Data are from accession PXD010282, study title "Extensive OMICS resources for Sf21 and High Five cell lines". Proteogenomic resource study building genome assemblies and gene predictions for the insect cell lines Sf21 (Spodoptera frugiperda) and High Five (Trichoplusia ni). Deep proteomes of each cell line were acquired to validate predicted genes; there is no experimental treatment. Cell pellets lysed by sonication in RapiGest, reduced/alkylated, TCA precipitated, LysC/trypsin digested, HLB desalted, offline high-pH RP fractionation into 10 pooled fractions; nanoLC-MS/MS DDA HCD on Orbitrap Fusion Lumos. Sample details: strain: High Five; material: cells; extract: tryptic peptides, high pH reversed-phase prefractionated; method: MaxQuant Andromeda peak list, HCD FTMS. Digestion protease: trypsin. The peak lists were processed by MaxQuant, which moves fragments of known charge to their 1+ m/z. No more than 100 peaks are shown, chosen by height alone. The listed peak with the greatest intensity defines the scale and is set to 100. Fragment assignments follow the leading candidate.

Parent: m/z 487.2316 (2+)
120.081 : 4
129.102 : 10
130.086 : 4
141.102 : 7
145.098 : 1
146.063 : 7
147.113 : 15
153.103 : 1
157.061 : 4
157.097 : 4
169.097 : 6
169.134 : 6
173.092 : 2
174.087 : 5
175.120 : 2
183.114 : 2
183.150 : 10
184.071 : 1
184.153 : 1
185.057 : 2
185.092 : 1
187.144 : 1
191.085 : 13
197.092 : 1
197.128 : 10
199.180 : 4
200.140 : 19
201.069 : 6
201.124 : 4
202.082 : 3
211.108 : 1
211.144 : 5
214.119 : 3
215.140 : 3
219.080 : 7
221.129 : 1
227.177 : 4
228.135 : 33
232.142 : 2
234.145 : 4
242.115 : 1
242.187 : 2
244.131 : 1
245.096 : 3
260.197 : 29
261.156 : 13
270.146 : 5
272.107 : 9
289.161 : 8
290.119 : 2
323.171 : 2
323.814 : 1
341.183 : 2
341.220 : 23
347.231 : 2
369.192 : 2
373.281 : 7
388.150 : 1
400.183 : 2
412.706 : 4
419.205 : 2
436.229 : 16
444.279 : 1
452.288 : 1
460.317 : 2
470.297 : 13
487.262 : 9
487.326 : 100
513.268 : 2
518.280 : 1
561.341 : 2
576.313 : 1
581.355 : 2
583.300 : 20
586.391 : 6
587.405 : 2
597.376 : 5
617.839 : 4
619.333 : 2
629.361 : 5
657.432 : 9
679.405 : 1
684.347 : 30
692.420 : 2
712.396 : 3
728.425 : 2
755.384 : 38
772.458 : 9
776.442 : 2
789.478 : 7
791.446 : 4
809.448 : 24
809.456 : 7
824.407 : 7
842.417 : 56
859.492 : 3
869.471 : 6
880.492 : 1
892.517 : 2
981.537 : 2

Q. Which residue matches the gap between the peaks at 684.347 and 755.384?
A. The gap amounts to 71.037; the matching residue is alanine (A) at residue mass 71.037.

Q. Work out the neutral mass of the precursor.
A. That works out to 972.449 Da: (m/z − 1.00728) × 2.

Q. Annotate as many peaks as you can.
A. 175.120 y(1) | 232.142 y(2) | 289.161 y(3) | 436.229 y(4) | 583.300 y(5) | 684.347 y(6) | 755.384 y(7) | 842.417 y(8) | 219.080 b(2) | 290.119 b(3) | 419.205 y(4)-NH3 | 369.192 y(7)-H2O^2 | 824.407 y(8)-H2O | 412.706 y(8)-H2O^2 | 201.069 b(2)-H2O | 272.107 b(3)-H2O | 191.085 a(2) | 120.081 immonium F

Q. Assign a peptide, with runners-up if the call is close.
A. MSATFFGGR (high, 99%)

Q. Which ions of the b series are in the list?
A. b2 and b3.